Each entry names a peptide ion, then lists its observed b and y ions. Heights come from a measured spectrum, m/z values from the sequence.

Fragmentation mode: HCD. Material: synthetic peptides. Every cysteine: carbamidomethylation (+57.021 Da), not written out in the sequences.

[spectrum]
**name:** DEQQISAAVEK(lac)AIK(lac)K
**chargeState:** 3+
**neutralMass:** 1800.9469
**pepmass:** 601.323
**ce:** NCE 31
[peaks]
[147.113, 100] (y1),
[245.077, 38] (b2),
[347.229, 73] (y2),
[366.237, 11] (y5²⁺),
[373.135, 29] (b3),
[430.758, 2] (y6²⁺),
[460.313, 58] (y3),
[480.292, 1] (y7²⁺),
[501.194, 34] (b4),
[531.350, 81] (y4),
[594.845, 2] (y10²⁺),
[614.278, 19] (b5),
[636.309, 1] (b11²⁺),
[651.387, 2] (y11²⁺),
[701.310, 1] (b6),
[728.370, 8] (b13²⁺),
[731.466, 58] (y5),
[772.347, 10] (b7),
[843.384, 29] (b8),
[860.509, 59] (y6),
[942.453, 4] (b9),
[959.577, 22] (y7),
[1030.614, 2] (y8),
[1101.651, 11] (y9),
[1188.683, 13] (y10),
[1301.767, 4] (y11),
[1342.649, 1] (b12)

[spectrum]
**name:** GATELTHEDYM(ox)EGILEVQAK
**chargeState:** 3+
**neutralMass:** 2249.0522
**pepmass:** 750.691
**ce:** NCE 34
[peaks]
[129.066, 10] (b2),
[147.113, 22] (y1),
[218.150, 29] (y2),
[230.114, 13] (b3),
[346.208, 31] (y3),
[359.156, 6] (b4),
[445.277, 43] (y4),
[559.243, 5] (b10²⁺),
[574.320, 53] (y5),
[687.404, 100] (y6),
[710.347, 6] (b7),
[725.793, 4] (b13²⁺),
[800.488, 21] (y7),
[839.389, 13] (b8),
[839.393, 13] (y14²⁺),
[857.509, 98] (y8),
[954.416, 38] (b9),
[986.552, 32] (y9),
[1117.480, 45] (b10),
[1133.587, 6] (y10),
[1264.515, 7] (b11),
[1450.579, 15] (b13)

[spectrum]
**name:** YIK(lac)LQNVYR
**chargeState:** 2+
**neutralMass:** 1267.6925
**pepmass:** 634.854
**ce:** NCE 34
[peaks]
[175.119, 26] (y1),
[276.150, 1] (y4²⁺),
[277.155, 7] (b2),
[338.182, 15] (y2),
[437.251, 6] (y3),
[477.271, 16] (b3),
[496.780, 5] (y7²⁺),
[551.294, 16] (y4),
[553.322, 3] (y8²⁺),
[679.352, 47] (y5),
[792.436, 67] (y6),
[992.552, 100] (y7),
[1105.636, 6] (y8)

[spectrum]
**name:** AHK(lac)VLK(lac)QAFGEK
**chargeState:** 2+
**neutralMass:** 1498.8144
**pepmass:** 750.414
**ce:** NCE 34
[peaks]
[147.113, 52] (y1),
[209.103, 100] (b2),
[276.155, 13] (y2),
[333.177, 30] (y3),
[409.219, 78] (b3),
[480.245, 30] (y4),
[508.288, 34] (b4),
[551.282, 17] (y5),
[621.372, 16] (b5),
[679.341, 18] (y6),
[714.896, 17] (y11²⁺),
[821.488, 14] (b6),
[879.457, 30] (y7),
[992.541, 45] (y8),
[1091.609, 57] (y9),
[1291.726, 55] (y10)

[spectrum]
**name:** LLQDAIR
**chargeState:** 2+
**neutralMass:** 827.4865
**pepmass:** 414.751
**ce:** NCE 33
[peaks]
[175.119, 71] (y1),
[227.175, 10] (b2),
[288.203, 6] (y2),
[358.208, 2] (y6²⁺),
[359.240, 46] (y3),
[474.267, 35] (y4),
[602.326, 100] (y5),
[715.410, 34] (y6)